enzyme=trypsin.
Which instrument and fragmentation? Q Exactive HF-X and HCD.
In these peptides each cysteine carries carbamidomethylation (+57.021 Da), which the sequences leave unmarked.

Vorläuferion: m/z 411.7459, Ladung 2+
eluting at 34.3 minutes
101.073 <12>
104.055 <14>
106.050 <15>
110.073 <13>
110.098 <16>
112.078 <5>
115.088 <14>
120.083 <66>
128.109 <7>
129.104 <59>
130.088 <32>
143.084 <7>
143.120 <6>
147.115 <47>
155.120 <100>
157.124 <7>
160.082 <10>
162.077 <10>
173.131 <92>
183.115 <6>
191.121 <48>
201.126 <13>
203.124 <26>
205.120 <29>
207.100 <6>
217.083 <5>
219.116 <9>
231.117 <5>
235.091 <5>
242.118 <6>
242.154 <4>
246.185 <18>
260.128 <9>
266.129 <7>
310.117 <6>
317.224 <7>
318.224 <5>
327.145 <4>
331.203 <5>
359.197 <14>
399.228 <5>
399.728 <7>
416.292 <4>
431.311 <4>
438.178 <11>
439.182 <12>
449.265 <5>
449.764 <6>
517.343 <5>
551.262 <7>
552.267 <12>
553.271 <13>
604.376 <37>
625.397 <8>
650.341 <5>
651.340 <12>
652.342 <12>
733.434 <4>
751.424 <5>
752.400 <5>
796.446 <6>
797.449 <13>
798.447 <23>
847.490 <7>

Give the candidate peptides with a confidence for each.
AFSTAVVK (0.99)

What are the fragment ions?
m/z 120.083: imm F
m/z 129.104: y1-H2O
m/z 130.088: y1-NH3
m/z 147.115: y1
m/z 191.121: a2
m/z 219.116: b2
m/z 242.118: int(STA-H2O)
m/z 246.185: y2
m/z 260.128: int(STA)
m/z 359.197: int(STAV)
m/z 416.292: y4
m/z 517.343: y5
m/z 604.376: y6
m/z 733.434: y7-H2O

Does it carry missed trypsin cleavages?
Count: 0.

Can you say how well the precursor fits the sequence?
Error +15.2 ppm vs. calculated m/z 411.7396.

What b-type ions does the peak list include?
b2.